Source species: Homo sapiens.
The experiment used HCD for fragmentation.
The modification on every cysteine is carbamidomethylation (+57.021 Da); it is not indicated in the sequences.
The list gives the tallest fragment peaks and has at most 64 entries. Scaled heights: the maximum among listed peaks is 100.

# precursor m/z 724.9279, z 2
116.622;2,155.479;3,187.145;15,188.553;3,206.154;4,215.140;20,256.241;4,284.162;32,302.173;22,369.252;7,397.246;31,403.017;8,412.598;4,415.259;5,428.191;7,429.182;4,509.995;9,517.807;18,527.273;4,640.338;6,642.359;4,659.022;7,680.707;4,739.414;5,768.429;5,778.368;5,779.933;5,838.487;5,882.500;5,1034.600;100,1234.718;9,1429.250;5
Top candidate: TLSLPVVVIVHGSQ
Estimated confidence: 99%
Calculated monoisotopic mass: 1447.8399 Da | Mass error: +1.0 ppm | Cleavages seen: 7 of 13 | Precursor neutral mass: 1447.841 Da | Stretches of unproven order: T1-L2, P5-V6, I9-V10, H11-Q14
Fragment matches: y10 at 1034.600, b3-H2O at 284.162, b4-H2O at 397.246, b3 at 302.173, b2 at 215.140, y10 2+ at 517.807, a2 at 187.145, y12 at 1234.718, y4 at 428.191, y6 at 640.338, y7 at 739.414, y8 at 838.487, b4 at 415.259